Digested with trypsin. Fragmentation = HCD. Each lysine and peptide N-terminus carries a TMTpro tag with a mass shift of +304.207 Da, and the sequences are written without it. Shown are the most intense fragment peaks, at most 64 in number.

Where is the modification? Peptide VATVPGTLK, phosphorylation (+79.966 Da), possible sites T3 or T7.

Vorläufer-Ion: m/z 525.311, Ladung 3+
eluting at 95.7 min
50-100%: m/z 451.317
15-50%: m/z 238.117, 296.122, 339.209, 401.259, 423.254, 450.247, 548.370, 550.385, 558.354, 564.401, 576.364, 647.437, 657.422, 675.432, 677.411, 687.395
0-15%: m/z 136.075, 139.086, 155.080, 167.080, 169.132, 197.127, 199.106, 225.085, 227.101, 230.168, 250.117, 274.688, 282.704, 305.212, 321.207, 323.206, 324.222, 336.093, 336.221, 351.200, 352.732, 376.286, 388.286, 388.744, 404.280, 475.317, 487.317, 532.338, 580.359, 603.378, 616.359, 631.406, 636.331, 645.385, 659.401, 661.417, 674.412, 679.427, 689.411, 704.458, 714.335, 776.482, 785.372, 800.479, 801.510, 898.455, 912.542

Judged by y5 2+ at 450.247, b3 at 576.364 and b4 at 675.432, the fit is to T7 and not to T3. Site assignment: T7 (VATVPGT[Phospho]LK).

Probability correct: 99%
Fragment matches: int. PG = 155.080 | int. VP-CO = 169.132 | int. VP = 197.127 | y2 2+ = 282.704 | intact tag = 305.212 | y3-H3PO4 2+ = 324.222 | int. PGT[Phospho] = 336.093 | y4-H3PO4 2+ = 352.732 | a1 = 376.286 | y5-H3PO4 2+ = 401.259 | b1 = 404.280 | y5 2+ = 450.247 | y1 = 451.317 | b2 = 475.317 | a3 = 548.370 | b3-H2O = 558.354 | y2 = 564.401 | b3 = 576.364 | y3-H3PO4 = 647.437 | b4-H2O = 657.422 | b4 = 675.432 | y4-H3PO4 = 704.458 | y5-H3PO4 = 801.510 | b7-H3PO4 = 912.542